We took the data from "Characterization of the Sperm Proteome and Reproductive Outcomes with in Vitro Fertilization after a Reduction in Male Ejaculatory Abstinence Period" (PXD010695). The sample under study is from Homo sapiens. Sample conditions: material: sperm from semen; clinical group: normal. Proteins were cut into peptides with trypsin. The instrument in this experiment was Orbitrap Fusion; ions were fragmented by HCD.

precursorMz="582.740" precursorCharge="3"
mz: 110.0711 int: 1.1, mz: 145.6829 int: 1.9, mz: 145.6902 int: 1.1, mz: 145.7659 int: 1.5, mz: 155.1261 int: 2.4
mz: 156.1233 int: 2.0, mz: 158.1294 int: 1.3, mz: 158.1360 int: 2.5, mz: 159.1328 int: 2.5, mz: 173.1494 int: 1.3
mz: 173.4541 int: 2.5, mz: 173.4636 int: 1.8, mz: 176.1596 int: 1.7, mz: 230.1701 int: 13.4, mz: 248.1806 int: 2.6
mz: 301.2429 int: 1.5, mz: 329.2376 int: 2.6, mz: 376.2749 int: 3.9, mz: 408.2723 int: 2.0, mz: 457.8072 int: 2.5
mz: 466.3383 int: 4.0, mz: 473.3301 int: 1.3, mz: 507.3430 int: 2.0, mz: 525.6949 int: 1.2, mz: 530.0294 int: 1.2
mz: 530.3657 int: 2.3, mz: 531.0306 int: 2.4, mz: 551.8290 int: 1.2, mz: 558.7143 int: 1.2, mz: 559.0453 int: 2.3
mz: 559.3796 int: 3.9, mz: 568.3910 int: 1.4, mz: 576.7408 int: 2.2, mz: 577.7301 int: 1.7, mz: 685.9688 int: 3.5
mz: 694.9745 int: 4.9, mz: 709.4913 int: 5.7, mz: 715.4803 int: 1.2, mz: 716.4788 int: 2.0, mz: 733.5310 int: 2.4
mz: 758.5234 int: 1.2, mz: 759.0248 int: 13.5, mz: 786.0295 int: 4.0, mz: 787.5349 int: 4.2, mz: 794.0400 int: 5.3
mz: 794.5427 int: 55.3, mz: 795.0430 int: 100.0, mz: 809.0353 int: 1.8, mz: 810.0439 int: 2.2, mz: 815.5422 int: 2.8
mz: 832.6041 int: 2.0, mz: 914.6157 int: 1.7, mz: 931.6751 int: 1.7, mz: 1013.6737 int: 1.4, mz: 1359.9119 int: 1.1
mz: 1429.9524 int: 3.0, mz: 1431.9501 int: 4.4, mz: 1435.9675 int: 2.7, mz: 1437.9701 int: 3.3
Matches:
  [+229.1629]-VK[+229.1629]EVVK[+229.1629]K[+229.1629] (0.90)
PTMs: a TMT 6/10/11-plex tag on the N-terminus, a TMT 6/10/11-plex tag on K2, a TMT 6/10/11-plex tag on K6 and a TMT 6/10/11-plex tag on K7 | Theoretical neutral mass: 1745.1950 Da | Share of listed intensity explained: 19% | Bonds covered: 5 of 6
Assignments:
230.17: whole tag
301.24: a1
329.24: b1
376.27: y1
408.27: b3++
457.81: b4++
466.34: y4++
473.33: y6+++
507.34: b5++
576.74: prec-H2O+++
685.97: b6++
709.49: y6++
733.53: y2
787.53: a3
815.54: b3
832.60: y3
914.62: b4
931.68: y4
1013.67: b5